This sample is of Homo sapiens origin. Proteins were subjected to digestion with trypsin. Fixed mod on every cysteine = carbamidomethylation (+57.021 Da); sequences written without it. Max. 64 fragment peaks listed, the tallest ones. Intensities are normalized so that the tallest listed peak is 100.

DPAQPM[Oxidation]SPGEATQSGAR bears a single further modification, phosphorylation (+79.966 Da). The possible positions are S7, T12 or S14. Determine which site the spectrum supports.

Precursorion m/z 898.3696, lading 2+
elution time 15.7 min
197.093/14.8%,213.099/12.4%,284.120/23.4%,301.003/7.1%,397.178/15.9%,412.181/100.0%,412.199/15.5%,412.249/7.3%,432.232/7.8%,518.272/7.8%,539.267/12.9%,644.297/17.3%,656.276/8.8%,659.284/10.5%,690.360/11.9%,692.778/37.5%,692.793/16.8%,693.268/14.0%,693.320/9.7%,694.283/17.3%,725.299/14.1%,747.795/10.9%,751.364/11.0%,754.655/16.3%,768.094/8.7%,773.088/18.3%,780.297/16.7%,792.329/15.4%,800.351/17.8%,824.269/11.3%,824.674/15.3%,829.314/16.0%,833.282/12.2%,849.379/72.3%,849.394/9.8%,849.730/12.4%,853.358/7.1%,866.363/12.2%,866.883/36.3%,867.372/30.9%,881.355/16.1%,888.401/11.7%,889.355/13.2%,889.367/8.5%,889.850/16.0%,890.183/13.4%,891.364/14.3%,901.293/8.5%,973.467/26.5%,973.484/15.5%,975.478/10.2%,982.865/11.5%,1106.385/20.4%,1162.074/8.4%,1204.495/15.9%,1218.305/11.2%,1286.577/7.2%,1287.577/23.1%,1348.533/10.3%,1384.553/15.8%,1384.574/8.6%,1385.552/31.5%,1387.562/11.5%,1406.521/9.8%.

The ions y7 at 690.360, y10 at 973.467 and b10 at 1106.385 fit S7 and not T12. The site that agrees with y7 at 690.360, y10 at 973.467 and b10 at 1106.385 is S7 and not S14. Site: S7. Peptide: DPAQPM[Oxidation]S[Phospho]PGEATQSGAR.

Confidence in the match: very high
Labelled peaks: b4 (412.181); precursor-H3PO4^2 (849.379); y13^2 (692.778); y10 (973.467); b3 (284.120); b10 (1106.385); precursor-NH3^2 (889.850); y13 (1384.553); y15^2 (792.329); b7-H3PO4 (725.299); precursor-CH4SO^2 (866.363); y7 (690.360); y14-H2O^2 (747.795); b13 (1406.521); b6 (656.276); precursor-H2O^2 (889.367); y5 (518.272); y13-H3PO4 (1286.577)